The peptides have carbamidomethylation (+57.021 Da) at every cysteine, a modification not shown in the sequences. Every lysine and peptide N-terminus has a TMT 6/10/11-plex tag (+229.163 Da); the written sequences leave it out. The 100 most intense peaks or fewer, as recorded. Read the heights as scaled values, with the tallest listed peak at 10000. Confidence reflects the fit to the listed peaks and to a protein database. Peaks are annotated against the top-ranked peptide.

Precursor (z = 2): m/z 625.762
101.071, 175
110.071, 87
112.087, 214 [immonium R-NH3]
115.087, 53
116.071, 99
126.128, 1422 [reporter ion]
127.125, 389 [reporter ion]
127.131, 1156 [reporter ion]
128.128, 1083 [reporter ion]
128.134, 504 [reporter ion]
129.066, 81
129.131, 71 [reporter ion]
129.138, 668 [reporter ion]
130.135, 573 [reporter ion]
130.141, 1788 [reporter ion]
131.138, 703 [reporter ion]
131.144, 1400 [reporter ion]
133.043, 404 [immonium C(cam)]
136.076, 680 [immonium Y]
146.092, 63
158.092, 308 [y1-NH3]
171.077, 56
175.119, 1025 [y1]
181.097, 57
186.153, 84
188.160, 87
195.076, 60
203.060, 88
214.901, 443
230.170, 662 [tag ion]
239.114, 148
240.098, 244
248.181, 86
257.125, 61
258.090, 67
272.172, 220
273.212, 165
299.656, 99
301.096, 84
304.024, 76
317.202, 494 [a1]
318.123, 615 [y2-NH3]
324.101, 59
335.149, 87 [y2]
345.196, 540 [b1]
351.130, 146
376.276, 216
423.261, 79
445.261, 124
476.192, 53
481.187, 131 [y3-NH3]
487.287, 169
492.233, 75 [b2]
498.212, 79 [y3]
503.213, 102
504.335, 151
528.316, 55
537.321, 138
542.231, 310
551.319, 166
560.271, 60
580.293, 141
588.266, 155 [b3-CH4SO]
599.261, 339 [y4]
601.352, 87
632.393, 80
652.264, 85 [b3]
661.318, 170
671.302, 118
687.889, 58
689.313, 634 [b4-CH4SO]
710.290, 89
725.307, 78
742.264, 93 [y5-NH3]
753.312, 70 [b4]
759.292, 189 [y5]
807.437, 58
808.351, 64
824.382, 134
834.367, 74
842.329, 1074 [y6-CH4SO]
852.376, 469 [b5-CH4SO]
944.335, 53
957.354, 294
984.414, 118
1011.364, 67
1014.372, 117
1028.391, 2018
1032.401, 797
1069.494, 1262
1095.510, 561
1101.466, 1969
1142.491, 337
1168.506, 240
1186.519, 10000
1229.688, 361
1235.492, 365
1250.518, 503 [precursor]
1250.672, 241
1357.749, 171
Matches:
1) DM(+15.99)CTYCR, probability 0.90
Monoisotopic mass: 1249.5093 Da | Share of listed intensity explained: 43% | Protein's organism: Homo sapiens | Residues whose order the peaks leave open: none

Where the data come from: The sample was prepared from Homo sapiens. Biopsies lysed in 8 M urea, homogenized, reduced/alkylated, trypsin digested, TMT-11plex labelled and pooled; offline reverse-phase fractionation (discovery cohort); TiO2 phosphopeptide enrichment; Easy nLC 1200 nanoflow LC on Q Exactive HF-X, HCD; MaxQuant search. Recorded for this sample: material: esophageal biopsy; multiplexed: Barrett's esophagus, paired adjacent normal and non-Barrett's control biopsies. Enzymatic digestion was performed using trypsin. Spectra were acquired on Q Exactive HF-X. Peaks come from MaxQuant's processed lists, in which most multiply charged fragments are given as 1+.